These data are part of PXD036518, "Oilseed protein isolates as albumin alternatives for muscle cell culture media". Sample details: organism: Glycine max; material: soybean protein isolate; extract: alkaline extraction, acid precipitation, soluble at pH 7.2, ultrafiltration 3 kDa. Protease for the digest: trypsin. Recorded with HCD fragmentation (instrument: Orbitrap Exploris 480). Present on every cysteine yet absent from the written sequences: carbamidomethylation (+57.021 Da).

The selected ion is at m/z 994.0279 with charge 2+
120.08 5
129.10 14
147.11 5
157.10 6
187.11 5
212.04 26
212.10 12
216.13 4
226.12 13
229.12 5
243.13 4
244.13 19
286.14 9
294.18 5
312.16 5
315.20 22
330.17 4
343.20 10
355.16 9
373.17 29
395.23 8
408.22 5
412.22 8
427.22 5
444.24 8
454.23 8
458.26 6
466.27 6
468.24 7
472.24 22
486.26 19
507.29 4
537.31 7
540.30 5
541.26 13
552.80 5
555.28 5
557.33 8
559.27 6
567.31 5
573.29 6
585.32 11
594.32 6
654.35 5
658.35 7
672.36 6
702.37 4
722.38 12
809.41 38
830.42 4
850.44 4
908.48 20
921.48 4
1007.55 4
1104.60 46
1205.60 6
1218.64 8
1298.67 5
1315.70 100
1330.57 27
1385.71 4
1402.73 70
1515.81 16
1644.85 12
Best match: VSGVEISPNPVVSGQAATFK
P(correct): 99%
Mods: none
Chemical formula: C88H143N23O29
Calculated monoisotopic mass: 1986.0422 Da
Error: -0.5 ppm
Ions assigned: 147.11 [y1] | 294.18 [y2] | 395.23 [y3] | 466.27 [y4] | 537.31 [y5] | 722.38 [y7] | 809.41 [y8] | 908.48 [y9] | 1007.55 [y10] | 1104.60 [y11] | 552.80 [y11++] | 1218.64 [y12] | 1315.70 [y13] | 658.35 [y13++] | 1402.73 [y14] | 1515.81 [y15] | 1644.85 [y16] | 187.11 [b2] | 244.13 [b3] | 343.20 [b4] | 472.24 [b5] | 585.32 [b6] | 672.36 [b7] | 129.10 [y1-H2O] | 1298.67 [y13-NH3] | 1385.71 [y14-NH3] | 226.12 [b3-H2O] | 454.23 [b5-H2O] | 567.31 [b6-H2O] | 654.35 [b7-H2O] | 216.13 [a3] | 315.20 [a4] | 444.24 [a5] | 557.33 [a6] | 157.10 [internal GV] | 212.10 [internal PN] | 229.12 [internal VE] | 243.13 [internal EI] | 286.14 [internal GVE] | 312.16 [internal EIS-H2O] | 330.17 [internal EIS] | 373.17 [internal SGVE] | 408.22 [internal PNPV] | 412.22 [internal ISPN] | 427.22 [internal EISP] | 507.29 [internal PNPVV] | 594.32 [internal PNPVVS] | 120.08 [immonium F]